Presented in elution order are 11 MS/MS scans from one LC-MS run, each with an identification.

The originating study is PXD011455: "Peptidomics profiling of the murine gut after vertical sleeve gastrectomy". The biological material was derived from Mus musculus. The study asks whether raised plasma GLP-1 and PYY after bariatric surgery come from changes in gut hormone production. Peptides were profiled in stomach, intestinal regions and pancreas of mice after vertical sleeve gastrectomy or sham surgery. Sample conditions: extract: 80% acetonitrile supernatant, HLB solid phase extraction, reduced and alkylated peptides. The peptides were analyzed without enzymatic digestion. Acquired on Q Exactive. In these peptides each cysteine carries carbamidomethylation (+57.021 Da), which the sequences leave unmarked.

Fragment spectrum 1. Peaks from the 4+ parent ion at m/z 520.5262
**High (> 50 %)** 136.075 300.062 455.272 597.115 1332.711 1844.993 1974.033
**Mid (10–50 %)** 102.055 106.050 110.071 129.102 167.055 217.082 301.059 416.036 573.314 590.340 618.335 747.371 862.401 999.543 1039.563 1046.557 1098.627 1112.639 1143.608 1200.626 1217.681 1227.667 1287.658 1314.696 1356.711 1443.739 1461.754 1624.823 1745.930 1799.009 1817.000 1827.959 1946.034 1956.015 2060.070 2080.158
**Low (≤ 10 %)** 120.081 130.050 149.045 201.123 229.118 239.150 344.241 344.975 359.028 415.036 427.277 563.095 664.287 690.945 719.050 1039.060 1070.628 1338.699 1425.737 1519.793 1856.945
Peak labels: 102.055: imm. E | 106.050: y1 | 120.081: b2-NH3++ | 136.075: imm. Y | 201.123: internal DI-CO | 217.082: y2-H2O | 229.118: internal DI | 239.150: b2-NH3 | 427.277: a4 | 455.272: b4 | 590.340: a5 | 618.335: b5 | 747.371: b6 | 862.401: b7 | 1217.681: y11 | 1314.696: y12-H2O | 1332.711: y12 | 1443.739: y13-H2O | 1461.754: y13 | 1624.823: y14 | 1745.930: b15 | 1817.000: a16 | 1827.959: b16-NH3 | 1844.993: b16 | 1946.034: a17 | 1956.015: b17-H2O | 1974.033: b17
Peptide: VRAQYEDIARKSKAEVES, 0.90

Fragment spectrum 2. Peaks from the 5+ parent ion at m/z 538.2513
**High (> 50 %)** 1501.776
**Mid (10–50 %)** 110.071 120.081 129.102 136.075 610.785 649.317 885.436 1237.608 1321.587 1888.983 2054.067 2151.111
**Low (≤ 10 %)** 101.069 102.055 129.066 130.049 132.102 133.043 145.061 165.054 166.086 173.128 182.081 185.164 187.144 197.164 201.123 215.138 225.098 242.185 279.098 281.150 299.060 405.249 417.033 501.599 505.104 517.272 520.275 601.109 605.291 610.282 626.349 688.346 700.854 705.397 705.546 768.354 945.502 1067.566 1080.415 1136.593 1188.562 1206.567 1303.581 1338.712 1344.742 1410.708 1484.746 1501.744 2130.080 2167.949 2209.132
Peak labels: 102.055: imm. E | 110.071: imm. H | 136.075: imm. Y | 242.185: b2 | 281.150: y2 | 405.249: b3 | 520.275: b4 | 605.291: internal PTKYD | 610.282: y10-H2O++ | 610.785: y10-NH3++ | 768.354: internal PTKYDY | 885.436: y7 | 1188.562: b11-H2O | 1206.567: b11 | 1303.581: b12-H2O | 1321.587: b12 | 2167.949: y19
Peptide: KIYDGGARTEDDEQSHPTKYDYV, 0.90

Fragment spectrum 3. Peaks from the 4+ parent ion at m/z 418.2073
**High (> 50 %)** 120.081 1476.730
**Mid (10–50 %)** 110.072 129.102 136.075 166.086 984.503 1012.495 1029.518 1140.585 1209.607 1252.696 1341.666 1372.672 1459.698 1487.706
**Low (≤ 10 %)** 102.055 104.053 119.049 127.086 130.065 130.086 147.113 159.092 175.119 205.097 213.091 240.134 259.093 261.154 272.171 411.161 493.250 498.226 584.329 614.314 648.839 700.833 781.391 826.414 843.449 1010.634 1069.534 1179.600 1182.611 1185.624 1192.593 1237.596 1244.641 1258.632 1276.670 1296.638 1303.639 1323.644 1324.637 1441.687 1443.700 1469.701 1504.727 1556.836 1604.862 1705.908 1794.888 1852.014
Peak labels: 102.055: imm. E | 120.081: imm. F | 136.075: imm. Y | 159.092: imm. W | 166.086: y1 | 498.226: b4 | 614.314: b10++ | 826.414: b7 | 984.503: a8 | 1012.495: b8 | 1140.585: b9 | 1209.607: b10-H2O | 1323.644: b11-H2O | 1324.637: b11-NH3 | 1341.666: b11 | 1476.730: a12 | 1487.706: b12-NH3 | 1504.727: b12
Peptide: PREDRATWKSNYF, 0.99

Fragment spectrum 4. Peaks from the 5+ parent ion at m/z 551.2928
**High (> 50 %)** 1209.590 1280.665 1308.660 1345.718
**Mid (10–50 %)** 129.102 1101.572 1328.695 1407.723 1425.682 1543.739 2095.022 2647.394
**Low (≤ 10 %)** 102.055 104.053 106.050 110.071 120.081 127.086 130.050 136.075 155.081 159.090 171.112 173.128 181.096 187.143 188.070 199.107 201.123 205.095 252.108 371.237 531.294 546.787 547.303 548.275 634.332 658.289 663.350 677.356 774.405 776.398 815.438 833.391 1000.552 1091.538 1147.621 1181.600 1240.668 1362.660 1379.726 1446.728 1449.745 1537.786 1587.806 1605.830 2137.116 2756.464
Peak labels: 104.053: imm. M | 106.050: y1 | 120.081: imm. F | 127.086: internal GP-CO | 136.075: imm. Y | 155.081: internal GP | 171.112: internal PT-CO | 181.096: internal PT-H2O | 199.107: internal PT | 205.095: internal FG | 531.294: internal PTFGK | 548.275: b8++ | 815.438: y8 | 1000.552: y10 | 1147.621: y11 | 1181.600: a9 | 1209.590: b9 | 1280.665: a10 | 1308.660: b10 | 1328.695: y13-NH3 | 1345.718: y13 | 1379.726: a11 | 1407.723: b11 | 1587.806: b13-H2O | 1605.830: b13 | 2647.394: b23
Peptide: MQYNRRFVNVVPTFGKKKGPNANS, 0.90

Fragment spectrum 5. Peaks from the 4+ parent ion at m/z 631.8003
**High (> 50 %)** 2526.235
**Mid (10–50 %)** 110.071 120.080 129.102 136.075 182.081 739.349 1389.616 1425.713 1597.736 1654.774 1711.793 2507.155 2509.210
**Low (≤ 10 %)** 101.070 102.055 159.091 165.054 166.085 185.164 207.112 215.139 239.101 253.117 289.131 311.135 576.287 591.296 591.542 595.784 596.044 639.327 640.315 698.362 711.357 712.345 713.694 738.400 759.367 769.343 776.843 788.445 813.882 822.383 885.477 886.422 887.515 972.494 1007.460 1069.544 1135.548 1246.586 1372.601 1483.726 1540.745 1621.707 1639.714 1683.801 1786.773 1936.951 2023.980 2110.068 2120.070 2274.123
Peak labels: 101.070: imm. Q | 120.080: imm. F | 129.102: b2++ | 136.075: imm. Y | 159.091: imm. W | 639.327: y5 | 738.400: y6 | 776.843: b12++ | 972.494: y8 | 1135.548: y9 | 1246.586: y10-NH3 | 1372.601: b11-NH3 | 1389.616: b11 | 1621.707: b13-H2O | 1639.714: b13 | 1786.773: b14
Peptide: KKWKDDNCDAQYSFVCKFKG, 0.90

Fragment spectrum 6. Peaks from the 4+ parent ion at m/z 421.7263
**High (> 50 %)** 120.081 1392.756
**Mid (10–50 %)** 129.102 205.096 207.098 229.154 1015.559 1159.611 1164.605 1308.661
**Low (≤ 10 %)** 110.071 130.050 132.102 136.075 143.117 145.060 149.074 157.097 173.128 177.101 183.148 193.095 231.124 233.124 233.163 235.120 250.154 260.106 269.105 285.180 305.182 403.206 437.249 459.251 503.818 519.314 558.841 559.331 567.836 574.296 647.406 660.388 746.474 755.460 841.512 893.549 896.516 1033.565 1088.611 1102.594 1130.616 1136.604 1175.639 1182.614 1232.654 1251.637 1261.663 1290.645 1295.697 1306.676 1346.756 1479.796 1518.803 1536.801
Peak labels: 110.071: imm. H | 120.081: imm. F | 132.102: y1 | 145.060: internal GS | 177.101: a2 | 205.096: b2 | 229.154: y2 | 269.105: internal HM | 1182.614: y9 | 1295.697: y10 | 1306.676: b11-H2O | 1392.756: y11 | 1479.796: y12 | 1518.803: y13-H2O | 1536.801: y13
Peptide: FGSPIRQLCKHMPL, 0.99

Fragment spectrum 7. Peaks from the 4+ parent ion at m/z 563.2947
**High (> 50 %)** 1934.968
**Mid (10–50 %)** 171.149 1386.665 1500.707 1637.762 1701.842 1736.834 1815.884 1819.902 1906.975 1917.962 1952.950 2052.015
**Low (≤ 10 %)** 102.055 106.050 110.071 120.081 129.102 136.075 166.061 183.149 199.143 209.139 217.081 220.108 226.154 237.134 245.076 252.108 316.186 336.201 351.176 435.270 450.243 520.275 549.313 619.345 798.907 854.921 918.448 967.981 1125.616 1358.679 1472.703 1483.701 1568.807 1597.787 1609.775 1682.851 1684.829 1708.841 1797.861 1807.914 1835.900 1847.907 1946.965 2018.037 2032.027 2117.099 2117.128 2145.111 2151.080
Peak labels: 102.055: imm. E | 106.050: y1 | 110.071: imm. H | 136.075: imm. Y | 171.149: a2 | 199.143: b2 | 209.139: internal VH-CO | 237.134: internal VH | 252.108: internal HN | 316.186: y3 | 336.201: internal VVH | 351.176: internal VHN | 435.270: b4 | 450.243: internal VVHN | 549.313: b5 | 967.981: b15++ | 1684.829: y13-NH3 | 1701.842: y13 | 1797.861: y14-H2O | 1815.884: y14 | 1906.975: a15 | 1917.962: b15-NH3 | 1934.968: b15 | 1952.950: y15 | 2032.027: b16 | 2052.015: y16 | 2145.111: b17 | 2151.080: y17
Peptide: VVVHNPSRPWWERYQPIS, 0.90

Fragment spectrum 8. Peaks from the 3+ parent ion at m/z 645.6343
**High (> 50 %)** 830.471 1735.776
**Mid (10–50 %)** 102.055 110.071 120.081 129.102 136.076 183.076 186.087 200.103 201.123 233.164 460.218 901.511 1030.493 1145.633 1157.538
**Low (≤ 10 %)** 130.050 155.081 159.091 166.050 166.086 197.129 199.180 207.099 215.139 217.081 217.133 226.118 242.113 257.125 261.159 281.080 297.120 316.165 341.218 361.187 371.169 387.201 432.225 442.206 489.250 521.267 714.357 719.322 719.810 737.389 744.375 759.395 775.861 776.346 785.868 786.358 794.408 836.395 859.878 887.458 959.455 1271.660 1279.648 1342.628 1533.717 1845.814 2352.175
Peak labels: 102.055: imm. E | 110.071: imm. H | 120.081: imm. F | 159.091: imm. W | 166.050: y1 | 183.076: b2-NH3 | 200.103: b2 | 217.081: y2-CH4SO | 257.125: b3 | 281.080: y2 | 714.357: b12++ | 719.322: y11++ | 775.861: y12++ | 859.878: y14-NH3++ | 1735.776: y14 | 1845.814: y15-H2O
Peptide: AQGQLSEFWRSHNLDM[+15.9949], 0.90

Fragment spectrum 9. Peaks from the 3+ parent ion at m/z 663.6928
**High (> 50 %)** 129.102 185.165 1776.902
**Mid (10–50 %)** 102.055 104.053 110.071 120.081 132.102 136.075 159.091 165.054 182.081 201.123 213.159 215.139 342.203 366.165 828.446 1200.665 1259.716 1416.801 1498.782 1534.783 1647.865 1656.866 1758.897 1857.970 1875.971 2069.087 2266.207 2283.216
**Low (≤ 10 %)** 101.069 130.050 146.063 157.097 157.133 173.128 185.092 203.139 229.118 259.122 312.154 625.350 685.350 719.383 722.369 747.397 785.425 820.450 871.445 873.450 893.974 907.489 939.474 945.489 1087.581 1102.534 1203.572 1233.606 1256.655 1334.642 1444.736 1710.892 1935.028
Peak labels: 102.055: imm. E | 104.053: imm. M | 132.102: y1 | 185.165: a2 | 203.139: y2 | 213.159: b2 | 342.203: b3 | 828.446: b14++ | 893.974: b15++ | 945.489: y8 | 1233.606: y10 | 1534.783: y13 | 1647.865: y14 | 1758.897: y15-H2O | 1776.902: y15 | 1857.970: b16 | 1875.971: y16
Peptide: IVEISLTCKNRVQNMAL, 0.99

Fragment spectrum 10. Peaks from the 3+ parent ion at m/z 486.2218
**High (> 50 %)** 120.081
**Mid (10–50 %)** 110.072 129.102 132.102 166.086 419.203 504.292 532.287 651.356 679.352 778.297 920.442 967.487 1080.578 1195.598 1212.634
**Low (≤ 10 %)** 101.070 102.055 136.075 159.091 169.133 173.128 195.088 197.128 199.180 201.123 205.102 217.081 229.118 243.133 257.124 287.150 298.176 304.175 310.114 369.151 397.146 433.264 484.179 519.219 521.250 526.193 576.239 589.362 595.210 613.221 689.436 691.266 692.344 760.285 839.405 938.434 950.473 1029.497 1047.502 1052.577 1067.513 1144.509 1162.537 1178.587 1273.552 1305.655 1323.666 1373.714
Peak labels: 102.055: imm. E | 110.072: imm. H | 120.081: imm. F | 166.086: y1 | 195.088: internal GH | 201.123: internal DL-CO | 217.081: internal SE | 229.118: internal DL | 287.150: b2-NH3 | 304.175: b2 | 310.114: internal DGH | 397.146: internal SDGH | 419.203: b3 | 504.292: a4 | 519.219: y4 | 532.287: b4 | 576.239: y5 | 651.356: a5 | 679.352: b5 | 691.266: y6 | 760.285: y7-H2O | 778.297: y7 | 938.434: b8 | 1144.509: b10-H2O | 1273.552: b11-H2O
Peptide: FRDLFSDGHSEF, 0.99

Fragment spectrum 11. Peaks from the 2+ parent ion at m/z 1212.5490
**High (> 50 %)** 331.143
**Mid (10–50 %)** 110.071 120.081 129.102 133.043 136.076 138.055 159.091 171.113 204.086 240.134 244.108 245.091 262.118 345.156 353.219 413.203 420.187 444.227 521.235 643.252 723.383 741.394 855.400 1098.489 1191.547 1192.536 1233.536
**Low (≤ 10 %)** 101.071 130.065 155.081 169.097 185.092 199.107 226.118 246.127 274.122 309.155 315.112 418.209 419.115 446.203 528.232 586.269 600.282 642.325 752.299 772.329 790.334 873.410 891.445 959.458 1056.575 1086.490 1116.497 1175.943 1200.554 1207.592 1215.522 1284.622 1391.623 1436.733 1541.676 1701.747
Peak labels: 120.081: imm. F | 133.043: imm. C(cam) | 159.091: imm. W | 169.097: internal PA | 171.113: b2 | 199.107: internal PT | 226.118: internal PAG | 244.108: y2-H2O | 246.127: internal CL-CO | 262.118: y2 | 274.122: internal CL | 331.143: b3 | 345.156: internal LCA | 413.203: internal PTVD | 420.187: y4 | 444.227: b4 | 446.203: internal TLCA | 521.235: y5 | 528.232: internal PTVDD | 600.282: internal PAGTLC | 642.325: b6 | 643.252: internal PTVDDD | 723.383: b7-H2O | 741.394: b7 | 752.299: y7 | 1191.547: y12 | 1215.522: b11-H2O | 1233.536: b11 | 1541.676: b15-H2O
Peptide: AVCLPTVDDDFPAGTLCATTGWG, 0.99